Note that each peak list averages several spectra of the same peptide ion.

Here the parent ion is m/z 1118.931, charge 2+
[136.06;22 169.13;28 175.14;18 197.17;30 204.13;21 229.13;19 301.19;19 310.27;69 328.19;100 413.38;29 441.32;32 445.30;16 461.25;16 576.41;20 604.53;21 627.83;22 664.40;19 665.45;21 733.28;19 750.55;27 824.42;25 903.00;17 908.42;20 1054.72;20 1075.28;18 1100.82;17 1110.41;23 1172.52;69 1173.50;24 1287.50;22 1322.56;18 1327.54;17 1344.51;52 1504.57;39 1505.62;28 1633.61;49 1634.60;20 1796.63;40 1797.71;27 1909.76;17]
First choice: MPVLYEC(+57.02)GDSC(+57.02)TC(+57.02)SQNC(+57.02)R (99%)
Mods: carbamidomethylation on C7, carbamidomethylation on C11, carbamidomethylation on C13 and carbamidomethylation on C17
Backbone bonds with an ion: 11 of 17
Order taken from the database: M1-P2, S10-T12, S14-C17
Peaks accounted for: {"136.06": "immonium Y", "175.14": "y1", "229.13": "b2", "310.27": "b3-H2O", "328.19": "b3", "413.38": "a4", "441.32": "b4", "576.41": "a5", "604.53": "b5", "664.40": "y5", "733.28": "b6", "824.42": "y6", "908.42": "y7-NH3", "1172.52": "y9", "1173.50": "y9+i", "1287.50": "y10", "1327.54": "y11-NH3", "1344.51": "y11", "1504.57": "y12", "1505.62": "y12+i", "1633.61": "y13", "1634.60": "y13+i", "1796.63": "y14", "1797.71": "y14+i", "1909.76": "y15"}

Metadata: Derived from Zea mays. The experiment used HCD for fragmentation. Fragment m/z values are accurate only to about 0.5.